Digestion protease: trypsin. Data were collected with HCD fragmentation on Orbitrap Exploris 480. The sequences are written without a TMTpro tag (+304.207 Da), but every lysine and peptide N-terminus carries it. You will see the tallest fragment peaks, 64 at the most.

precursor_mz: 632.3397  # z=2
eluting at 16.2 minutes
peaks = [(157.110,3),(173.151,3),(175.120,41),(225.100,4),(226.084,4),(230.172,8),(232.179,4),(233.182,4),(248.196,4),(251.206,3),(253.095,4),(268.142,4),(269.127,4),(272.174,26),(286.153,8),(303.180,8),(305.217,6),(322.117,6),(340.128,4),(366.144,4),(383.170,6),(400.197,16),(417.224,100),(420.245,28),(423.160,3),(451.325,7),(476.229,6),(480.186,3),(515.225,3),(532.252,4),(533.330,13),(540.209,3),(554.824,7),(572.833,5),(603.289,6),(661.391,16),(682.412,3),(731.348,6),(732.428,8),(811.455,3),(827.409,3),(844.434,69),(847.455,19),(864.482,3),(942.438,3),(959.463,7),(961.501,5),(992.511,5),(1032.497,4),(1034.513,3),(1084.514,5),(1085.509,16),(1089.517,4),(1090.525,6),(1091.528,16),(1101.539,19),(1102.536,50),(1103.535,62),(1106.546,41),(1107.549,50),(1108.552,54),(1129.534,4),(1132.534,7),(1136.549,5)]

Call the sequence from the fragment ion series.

Precursor m/z 632.3397 at 2+ works out to 1262.665 Da neutral mass.

y ions in order from the C-terminus, measured from water plus a proton (19.018):
y1 175.120: +156.102 = R
y2 303.180: +128.060 = Q
y3 417.224: +114.044 = N
y4 532.252: +115.028 = D
y5 603.289: +71.037 = A
y6 731.348: +128.059 = Q
y7 844.434: +113.086 = L/I
Beyond the last y ion, up to the whole peptide (MH+): 419.24 = D with the terminal +304.21

We read the b series from the N-terminus, starting from a proton (1.007):
b1 420.245: +419.238 = D with the terminal +304.21
b2 533.330: +113.085 = L/I
b3 661.391: +128.061 = Q
b4 732.428: +71.037 = A
b5 847.455: +115.027 = D
b6 961.501: +114.046 = N
How far from the last b ion to MH+ minus water? 284.16 = perhaps Q + R (order unknown)

Peptide: DLQADNQR | calculated mass: 1262.654 Da. Note that the steps do not separate L from I.

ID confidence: almost certain
Annotation:
m/z 157.110: y1-H2O
m/z 175.120: y1
m/z 286.153: y2-NH3
m/z 303.180: y2
m/z 305.217: whole tag
m/z 400.197: y3-NH3
m/z 417.224: y3
m/z 420.245: b1
m/z 515.225: y4-NH3
m/z 532.252: y4
m/z 533.330: b2
m/z 603.289: y5
m/z 661.391: b3
m/z 731.348: y6
m/z 732.428: b4
m/z 827.409: y7-NH3
m/z 844.434: y7
m/z 847.455: b5
m/z 961.501: b6